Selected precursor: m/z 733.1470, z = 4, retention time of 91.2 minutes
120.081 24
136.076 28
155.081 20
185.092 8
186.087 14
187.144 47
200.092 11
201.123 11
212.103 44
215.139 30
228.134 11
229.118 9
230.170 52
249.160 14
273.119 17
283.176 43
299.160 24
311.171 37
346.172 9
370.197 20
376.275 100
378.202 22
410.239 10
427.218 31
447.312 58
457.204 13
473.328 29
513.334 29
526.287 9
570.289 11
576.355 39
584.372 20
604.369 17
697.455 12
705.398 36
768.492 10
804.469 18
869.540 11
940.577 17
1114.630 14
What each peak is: 136.076 = imm Y | 155.081 = internal PG | 185.092 = internal PS | 186.087 = internal GQ | 187.144 = a2 | 201.123 = internal IS | 212.103 = internal PGG | 215.139 = b2 | 228.134 = internal QV | 229.118 = internal LD | 230.170 = cleaved tag | 273.119 = internal SGQ | 311.171 = internal VPGG | 376.275 = y1 | 378.202 = b3 | 410.239 = internal PGGVV | 447.312 = y2 | 457.204 = internal PSSGQ | 570.289 = internal PSSGQL | 576.355 = y3 | 705.398 = y4 | 804.469 = y5 | 1114.630 = y9
Putative peptide: TIYISGQVGLDPSSGQLVPGGVVEEAK(+229.16) (prob. 0.90)
Formula: C127[13C]4H214N31[15N]O43 | Theoretical neutral mass: 2928.5647 Da | Mass error: -2.0 ppm | Matched intensity: 66% | Backbone bonds with an ion: 8 of 26 | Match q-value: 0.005 | Measured neutral mass: 2928.559 Da

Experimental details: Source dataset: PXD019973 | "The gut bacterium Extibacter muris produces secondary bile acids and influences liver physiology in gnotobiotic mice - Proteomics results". Sample from Mus musculus. The digestion used trypsin. Data were collected on Q Exactive HF.